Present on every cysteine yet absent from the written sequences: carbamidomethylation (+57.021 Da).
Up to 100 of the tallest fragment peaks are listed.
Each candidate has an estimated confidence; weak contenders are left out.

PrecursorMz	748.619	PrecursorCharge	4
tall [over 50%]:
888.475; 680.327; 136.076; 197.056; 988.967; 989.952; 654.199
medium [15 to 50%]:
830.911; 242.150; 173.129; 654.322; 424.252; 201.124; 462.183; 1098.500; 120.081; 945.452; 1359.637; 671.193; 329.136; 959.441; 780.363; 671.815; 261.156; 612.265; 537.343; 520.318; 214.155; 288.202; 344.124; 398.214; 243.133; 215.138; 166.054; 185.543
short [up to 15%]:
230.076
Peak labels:
261.156 y(2) +NK
398.214 y(3) +H
1359.637 y(11)
680.327 y(11)^2
830.911 y(14)^2 +TSL
945.452 y(16)^2 +ND
988.967 y(17)^2 +S
242.150 b(2) +QI
671.815 y(11)-NH3^2
424.252 b(4)-H2O
537.343 b(5)-H2O
214.155 a(2)
120.081 immonium F
Call: QIISILESMSNDTSLPDKCNSFLHNK [90%]
PTMs: only the fixed ones
Chemical formula: C127H207N35O44S2
Theoretical neutral mass: 2990.4478 Da
Protein match: Mitogen-activated protein kinase kinase kinase 20 (MAP3K20, Q9NYL2)
Position in protein: 255-280
Organism: Homo sapiens
Neutral mass: 2990.447 Da
Order not fixed by the main ion series: Q1-I2, I3-M9, N11-D12, T13-L15, P16-L23, N25-K26

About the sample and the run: Source species: Homo sapiens. Enzymatic digestion was performed using trypsin. Fragmentation by HCD; spectra measured on Q Exactive.